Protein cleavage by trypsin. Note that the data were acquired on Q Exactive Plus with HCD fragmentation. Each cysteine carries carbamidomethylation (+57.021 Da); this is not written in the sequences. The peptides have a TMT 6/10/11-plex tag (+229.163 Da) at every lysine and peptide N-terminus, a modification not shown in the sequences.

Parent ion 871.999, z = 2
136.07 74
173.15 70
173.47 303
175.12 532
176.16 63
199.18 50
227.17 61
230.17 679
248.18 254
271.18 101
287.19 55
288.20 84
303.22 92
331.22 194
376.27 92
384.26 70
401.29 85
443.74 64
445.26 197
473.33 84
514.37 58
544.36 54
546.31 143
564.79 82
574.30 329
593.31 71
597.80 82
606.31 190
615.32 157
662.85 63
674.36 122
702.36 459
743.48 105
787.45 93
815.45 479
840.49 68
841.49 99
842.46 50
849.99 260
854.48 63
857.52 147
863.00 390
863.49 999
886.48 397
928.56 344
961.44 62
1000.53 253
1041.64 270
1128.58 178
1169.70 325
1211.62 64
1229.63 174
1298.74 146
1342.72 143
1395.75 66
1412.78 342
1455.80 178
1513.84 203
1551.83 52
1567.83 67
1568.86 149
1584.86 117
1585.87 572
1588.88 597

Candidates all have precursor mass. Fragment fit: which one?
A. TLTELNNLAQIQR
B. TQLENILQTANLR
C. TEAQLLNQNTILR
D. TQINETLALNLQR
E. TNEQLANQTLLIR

Pick E, TNEQLANQTLLIR.

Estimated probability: 0.99
Labelled peaks:
| m/z | ion |
|---|---|
| 175.12 | y1 |
| 288.20 | y2 |
| 401.29 | y3 |
| 514.37 | y4 |
| 743.48 | y6 |
| 857.52 | y7 |
| 928.56 | y8 |
| 1041.64 | y9 |
| 1169.70 | y10 |
| 1298.74 | y11 |
| 1412.78 | y12 |
| 331.22 | b1 |
| 445.26 | b2 |
| 574.30 | b3 |
| 702.36 | b4 |
| 815.45 | b5 |
| 886.48 | b6 |
| 1000.53 | b7 |
| 1128.58 | b8 |
| 1229.63 | b9 |
| 1342.72 | b10 |
| 1455.80 | b11 |
| 271.18 | y2-NH3 |
| 384.26 | y3-NH3 |
| 840.49 | y7-NH3 |
| 1395.75 | y12-NH3 |
| 1211.62 | b9-H2O |
| 303.22 | a1 |
| 546.31 | a3 |
| 674.36 | a4 |
| 787.45 | a5 |
| 863.00 | precursor-H2O(2+) |
| 863.49 | precursor-NH3(2+) |
| 199.18 | internal LL-CO |
| 227.17 | internal LL |
| 230.17 | cleaved tag |